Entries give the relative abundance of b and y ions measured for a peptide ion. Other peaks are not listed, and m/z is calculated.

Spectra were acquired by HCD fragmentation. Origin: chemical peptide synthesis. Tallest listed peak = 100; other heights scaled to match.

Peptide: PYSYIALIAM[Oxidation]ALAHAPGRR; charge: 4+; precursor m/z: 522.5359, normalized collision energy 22
261.123 = 7 = b2
365.866 = 3 = y10+++
382.717 = 4 = y7++
389.545 = 19 = y11+++
427.240 = 17 = y12+++
439.259 = 10 = y8++
464.935 = 11 = y13+++
474.778 = 14 = y9++
488.614 = 6 = y14+++
511.219 = 5 = b4
548.296 = 43 = y10++
583.814 = 100 = y11++
609.673 = 30 = y17+++
624.303 = 8 = b5
640.356 = 41 = y12++
664.028 = 13 = y18+++
695.340 = 29 = b6
696.898 = 16 = y13++
732.417 = 8 = y14++
788.959 = 3 = y15++
808.424 = 32 = b7
921.508 = 3 = b8

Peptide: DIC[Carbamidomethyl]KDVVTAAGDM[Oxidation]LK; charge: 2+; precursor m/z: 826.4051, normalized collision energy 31
147.113 = 100 = y1
389.149 = 39 = b3
579.281 = 26 = y5
632.271 = 57 = b5
650.318 = 42 = y6
712.350 = 45 = y13++
721.355 = 20 = y7
731.339 = 42 = b6
822.403 = 67 = y8
830.408 = 22 = b7
921.471 = 50 = y9
1020.539 = 23 = y10
1135.566 = 55 = y11
1263.661 = 22 = y12

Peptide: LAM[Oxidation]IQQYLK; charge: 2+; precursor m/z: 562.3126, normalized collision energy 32
147.113 = 60 = y1
185.128 = 77 = b2
260.197 = 31 = y2
332.164 = 62 = b3
340.192 = 1 = y5++
396.734 = 2 = y6++
423.260 = 37 = y3
445.248 = 6 = b4
470.252 = 28 = y7++
505.771 = 16 = y8++
551.319 = 39 = y4
573.307 = 5 = b5
679.377 = 73 = y5
701.365 = 6 = b6
792.461 = 100 = y6
864.428 = 6 = b7
939.497 = 56 = y7
977.512 = 1 = b8
1010.534 = 33 = y8